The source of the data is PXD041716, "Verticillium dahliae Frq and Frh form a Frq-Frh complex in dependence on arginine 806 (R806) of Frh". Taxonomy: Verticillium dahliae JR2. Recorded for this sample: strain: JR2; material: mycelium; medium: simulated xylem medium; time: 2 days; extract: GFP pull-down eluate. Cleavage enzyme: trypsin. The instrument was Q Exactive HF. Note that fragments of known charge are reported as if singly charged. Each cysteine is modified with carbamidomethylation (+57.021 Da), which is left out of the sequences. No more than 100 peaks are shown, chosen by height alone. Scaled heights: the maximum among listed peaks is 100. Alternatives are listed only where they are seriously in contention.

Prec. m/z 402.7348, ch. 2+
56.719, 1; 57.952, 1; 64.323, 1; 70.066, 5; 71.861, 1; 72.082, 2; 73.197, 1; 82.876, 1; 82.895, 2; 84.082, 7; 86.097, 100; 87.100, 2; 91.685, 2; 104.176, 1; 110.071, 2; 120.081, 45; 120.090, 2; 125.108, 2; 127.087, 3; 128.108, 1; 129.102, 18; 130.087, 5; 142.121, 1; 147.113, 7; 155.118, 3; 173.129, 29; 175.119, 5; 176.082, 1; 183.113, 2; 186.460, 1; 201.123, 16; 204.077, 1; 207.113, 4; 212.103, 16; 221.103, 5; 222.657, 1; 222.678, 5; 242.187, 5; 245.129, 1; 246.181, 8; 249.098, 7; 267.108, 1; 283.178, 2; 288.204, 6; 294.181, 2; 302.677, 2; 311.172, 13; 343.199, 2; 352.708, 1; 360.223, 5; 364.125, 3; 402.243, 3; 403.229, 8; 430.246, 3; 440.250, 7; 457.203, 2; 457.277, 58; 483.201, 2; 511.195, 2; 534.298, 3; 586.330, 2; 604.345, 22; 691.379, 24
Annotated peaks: 70.066 (imm P) | 72.082 (imm V) | 84.082 (imm K-NH3) | 86.097 (imm L/I) | 87.100 (imm L/I M+1) | 120.081 (imm F) | 129.102 (y1-H2O) | 130.087 (y1-NH3) | 147.113 (y1) | 173.129 (a2) | 183.113 (b2-H2O) | 201.123 (b2) | 212.103 (int. PN) | 245.129 (int. FP) | 246.181 (y2) | 302.677 (y5++) | 311.172 (int. PNV) | 343.199 (y3-NH3) | 360.223 (y3) | 440.250 (y4-NH3) | 457.277 (y4) | 604.345 (y5) | 691.379 (y6)
Putative peptide: LSFPNVK - 0.99
PTMs: none
Formula: C38H61N9O10
Precursor error: +1.1 ppm
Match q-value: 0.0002
Neutral mass: 803.455 Da
Residues whose order the peaks leave open: none